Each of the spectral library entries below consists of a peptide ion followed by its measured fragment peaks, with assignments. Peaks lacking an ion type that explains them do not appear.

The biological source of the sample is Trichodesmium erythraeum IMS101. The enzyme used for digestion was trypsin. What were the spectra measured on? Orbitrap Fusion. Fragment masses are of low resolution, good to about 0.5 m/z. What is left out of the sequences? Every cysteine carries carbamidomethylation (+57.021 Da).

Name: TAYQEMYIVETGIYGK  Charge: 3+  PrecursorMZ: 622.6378
* 136.0 | 96 imm. Y
* 147.0 | 25 y1
* 204.1 | 49 y2
* 367.2 | 100 y3
* 368.1 | 33 y3 isotope
* 464.1 | 24 b4
* 480.2 | 21 y4
* 537.2 | 67 y5
* 538.2 | 25 y5 isotope
* 550.1 | 27 b9^2
* 593.2 | 24 b5
* 638.2 | 80 y6
* 639.2 | 36 y6 isotope
* 706.2 | 35 b6-H2O
* 724.2 | 33 b6
* 749.3 | 39 y7-H2O
* 767.3 | 96 y7
* 768.3 | 29 y7 isotope
* 866.3 | 75 y8
* 867.4 | 30 y8 isotope
* 887.3 | 27 b7
Conf.: 0.99

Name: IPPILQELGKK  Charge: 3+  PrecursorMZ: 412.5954
* 129.0 | 100 y1-H2O
* 147.0 | 41 y1
* 183.0 | 52 a2
* 210.9 | 36 b2
* 274.9 | 27 y2
* 308.0 | 27 b3
* 332.1 | 36 y3
* 421.2 | 53 b4
* 815.5 | 72 y7
* 928.5 | 21 y8
Conf.: 0.99

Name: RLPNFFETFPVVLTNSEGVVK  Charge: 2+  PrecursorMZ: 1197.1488
* 147.0 | 34 y1
* 246.1 | 28 y2
* 402.2 | 30 y4
* 628.2 | 26 b5
* 674.8 | 28 b11^2
* 724.3 | 63 b12^2
* 833.4 | 30 y8
* 904.4 | 43 b7
* 1045.4 | 29 y10
* 1124.5 | 55 a9
* 1152.4 | 100 b9
* 1153.4 | 55 b9 isotope
* 1348.4 | 61 b11
* 1349.6 | 29 b11 isotope
* 1447.6 | 35 b12
* 1560.6 | 47 b13
* 1561.7 | 25 b13 isotope
Conf.: 0.99